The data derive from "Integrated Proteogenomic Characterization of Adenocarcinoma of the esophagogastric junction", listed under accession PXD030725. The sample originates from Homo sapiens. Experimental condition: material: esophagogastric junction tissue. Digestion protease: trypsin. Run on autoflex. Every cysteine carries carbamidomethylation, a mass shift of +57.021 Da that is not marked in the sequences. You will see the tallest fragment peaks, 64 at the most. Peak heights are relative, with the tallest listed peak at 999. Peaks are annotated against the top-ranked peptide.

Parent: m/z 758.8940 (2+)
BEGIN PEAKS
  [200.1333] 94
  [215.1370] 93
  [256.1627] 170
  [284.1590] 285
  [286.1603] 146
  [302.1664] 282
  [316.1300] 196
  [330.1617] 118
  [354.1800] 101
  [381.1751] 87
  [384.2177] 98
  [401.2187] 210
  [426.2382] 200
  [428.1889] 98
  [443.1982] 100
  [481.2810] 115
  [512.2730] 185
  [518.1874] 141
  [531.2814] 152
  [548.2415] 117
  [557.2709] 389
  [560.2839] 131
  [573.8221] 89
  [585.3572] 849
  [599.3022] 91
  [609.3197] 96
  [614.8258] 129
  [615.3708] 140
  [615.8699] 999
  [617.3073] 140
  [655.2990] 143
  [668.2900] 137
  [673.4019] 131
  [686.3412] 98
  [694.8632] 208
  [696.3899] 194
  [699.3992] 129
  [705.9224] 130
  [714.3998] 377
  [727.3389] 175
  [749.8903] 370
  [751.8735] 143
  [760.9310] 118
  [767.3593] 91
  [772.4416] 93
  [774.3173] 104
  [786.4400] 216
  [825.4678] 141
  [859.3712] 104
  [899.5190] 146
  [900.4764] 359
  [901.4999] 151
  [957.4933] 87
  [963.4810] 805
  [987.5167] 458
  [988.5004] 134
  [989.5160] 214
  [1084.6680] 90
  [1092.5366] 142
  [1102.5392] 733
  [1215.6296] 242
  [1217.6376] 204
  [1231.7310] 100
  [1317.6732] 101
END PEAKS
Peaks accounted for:
- y5, 585.3572
- y6, 714.3998
- y7, 900.4764
- y8, 987.5167
- y9, 1102.5392
- y10, 1215.6296
- b3, 302.1664
- b6, 617.3073
- y6-H2O, 696.3899
- b3-H2O, 284.1590
- b5-H2O, 512.2730
- b6-H2O, 599.3022
- precursor-H2O++, 749.8903
- internal TLD, 330.1617
- internal DSWE, 518.1874
Candidate: SLTLDSWEPELVK
Probability correct: 0.99
Modified residues: none; Chemical formula: C69H109N15O23; Matched intensity: 37%; Backbone bonds with an ion: 6 of 12; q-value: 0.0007; Source protein: Arf-GAP with coiled-coil, ANK repeat and PH domain-containing protein 1 (ACAP1, Q15027); Protein positions: 459-471; Taxon: Homo sapiens; Measured neutral mass: 1515.773 Da; Residues whose order the peaks leave open: S1-T3, P9-K13